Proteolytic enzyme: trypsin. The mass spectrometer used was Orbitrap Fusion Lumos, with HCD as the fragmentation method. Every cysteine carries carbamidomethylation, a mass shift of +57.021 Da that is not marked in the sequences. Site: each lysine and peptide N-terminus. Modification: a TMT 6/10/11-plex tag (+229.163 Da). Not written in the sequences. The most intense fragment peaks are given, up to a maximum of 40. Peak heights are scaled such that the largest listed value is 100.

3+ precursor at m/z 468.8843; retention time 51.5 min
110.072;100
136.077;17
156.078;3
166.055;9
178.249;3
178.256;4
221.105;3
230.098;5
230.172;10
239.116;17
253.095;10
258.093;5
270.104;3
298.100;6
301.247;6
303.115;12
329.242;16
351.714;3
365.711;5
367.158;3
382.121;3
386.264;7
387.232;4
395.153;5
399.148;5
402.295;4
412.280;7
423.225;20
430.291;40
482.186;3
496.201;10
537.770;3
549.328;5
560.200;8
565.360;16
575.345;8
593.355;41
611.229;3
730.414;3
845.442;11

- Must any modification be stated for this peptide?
  Yes. Mods: oxidation on M9.

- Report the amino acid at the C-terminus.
  Methionine, i.e. M.

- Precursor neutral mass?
  Neutral mass: 1403.631 Da; formula: (m/z − 1.00728) × 3.

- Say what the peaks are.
  - Imm-H, 110.07
- Imm-Y, 136.08
- y1, 166.06
- PC-CO internal, 230.10
- intact tag, 230.17
- y2-CH4SO, 239.12
- HD internal, 253.10
- PC internal, 258.09
- CH-CO internal, 270.10
- CH internal, 298.10
- a1, 301.25
- y2, 303.12
- b1, 329.24
- b4++, 365.71
- PCH internal, 395.15
- y3-CH4SO, 399.15
- a2, 402.30
- b2-H2O, 412.28
- b5++, 423.23
- b2, 430.29
- y4-CH4SO, 496.20
- y4, 560.20
- a3, 565.36
- b3-H2O, 575.35
- b3, 593.36
- y5-CH4SO, 611.23
- b4, 730.41
- b5, 845.44

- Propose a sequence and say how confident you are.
  VTYHDPCHM[Oxidation]
Chance of being right: 95%